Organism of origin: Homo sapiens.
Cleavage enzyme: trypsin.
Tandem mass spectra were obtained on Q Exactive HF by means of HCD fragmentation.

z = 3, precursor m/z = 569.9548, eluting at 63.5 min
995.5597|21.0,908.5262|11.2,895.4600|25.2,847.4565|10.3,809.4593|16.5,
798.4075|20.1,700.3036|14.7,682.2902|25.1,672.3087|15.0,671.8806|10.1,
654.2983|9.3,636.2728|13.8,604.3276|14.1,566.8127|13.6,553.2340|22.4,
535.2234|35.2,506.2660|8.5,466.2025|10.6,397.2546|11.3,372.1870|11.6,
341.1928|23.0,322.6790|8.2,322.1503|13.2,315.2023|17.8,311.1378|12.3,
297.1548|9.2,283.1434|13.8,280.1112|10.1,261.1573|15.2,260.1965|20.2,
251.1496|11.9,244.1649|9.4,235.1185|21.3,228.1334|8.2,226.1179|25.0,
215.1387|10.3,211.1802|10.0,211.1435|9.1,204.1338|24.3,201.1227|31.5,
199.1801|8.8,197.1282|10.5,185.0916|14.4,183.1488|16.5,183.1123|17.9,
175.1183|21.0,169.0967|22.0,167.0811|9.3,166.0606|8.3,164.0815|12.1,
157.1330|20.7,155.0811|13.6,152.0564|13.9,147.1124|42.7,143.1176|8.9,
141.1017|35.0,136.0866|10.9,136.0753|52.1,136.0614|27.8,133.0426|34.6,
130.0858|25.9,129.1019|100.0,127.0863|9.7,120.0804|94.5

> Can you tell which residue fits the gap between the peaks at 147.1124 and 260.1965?
Difference 113.0841, in line with leucine or isoleucine (L/I) (residue mass 113.0841).

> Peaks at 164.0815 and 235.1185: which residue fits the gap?
With a residue mass of 71.0371, alanine (A) matches the gap of 71.0370.

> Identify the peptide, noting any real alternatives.
1. (+26)-HASSGSFLPSANEHLK (strong, 90%)

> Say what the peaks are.
m/z 129.1019: y1-H2O
m/z 120.0804: imm F
m/z 147.1124: y1
m/z 535.2234: b6-H2O
m/z 130.0858: y1-NH3
m/z 895.4600: y8
m/z 682.2902: b7-H2O
m/z 553.2340: b6
m/z 235.1185: b2
m/z 260.1965: y2
m/z 798.4075: y7
m/z 672.3087: a7
m/z 700.3036: b7
m/z 636.2728: internal-PSANEH
m/z 322.1503: b3
m/z 164.0815: b1
m/z 397.2546: y3
m/z 136.0866: a1
m/z 466.2025: b5

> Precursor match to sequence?
The deviation from the calculated m/z of 569.9532 is +2.9 ppm.